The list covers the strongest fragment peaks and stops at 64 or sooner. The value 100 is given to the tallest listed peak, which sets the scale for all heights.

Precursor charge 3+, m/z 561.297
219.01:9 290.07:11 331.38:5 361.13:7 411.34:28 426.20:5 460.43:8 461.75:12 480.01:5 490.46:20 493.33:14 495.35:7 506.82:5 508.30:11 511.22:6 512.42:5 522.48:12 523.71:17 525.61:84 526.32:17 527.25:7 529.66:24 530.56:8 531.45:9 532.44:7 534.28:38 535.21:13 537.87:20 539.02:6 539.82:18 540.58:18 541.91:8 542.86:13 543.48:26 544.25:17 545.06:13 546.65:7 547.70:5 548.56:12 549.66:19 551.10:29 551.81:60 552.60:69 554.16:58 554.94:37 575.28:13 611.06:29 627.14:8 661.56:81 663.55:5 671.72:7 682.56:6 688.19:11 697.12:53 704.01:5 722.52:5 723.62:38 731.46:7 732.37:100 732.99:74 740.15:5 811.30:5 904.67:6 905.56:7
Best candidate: AM[Oxidation]AATLGAGTPPRPQAR
Confidence in the match: firm, 99%
Mods: oxidation on M2; Elemental formula: C70H120N24O22S; Monoisotopic mass: 1680.8730 Da; Backbone bonds with an ion: 10 of 16; Protein match: Epiplakin (EPPK1, P58107); Protein positions: 25-41; Neutral mass: 1680.869 Da
Identified fragments: 219.01 (b2), 290.07 (b3), 361.13 (b4), 411.34 (y7 2+), 461.75 (y8 2+), 490.46 (y9 2+), 525.61 (y10 2+), 537.87 (y16 3+), 554.16 (y11 2+), 575.28 (b6), 611.06 (y12 2+), 661.56 (y13 2+), 697.12 (y14 2+), 732.37 (y15 2+)

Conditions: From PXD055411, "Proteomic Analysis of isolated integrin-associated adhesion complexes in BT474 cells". The analysed material came from Homo sapiens. The sample: strain: BT474; material: isolated integrin-associated adhesion complexes. Mass spectrometer: LTQ FT. Low-resolution MS/MS; allow 0.5 m/z on fragment masses.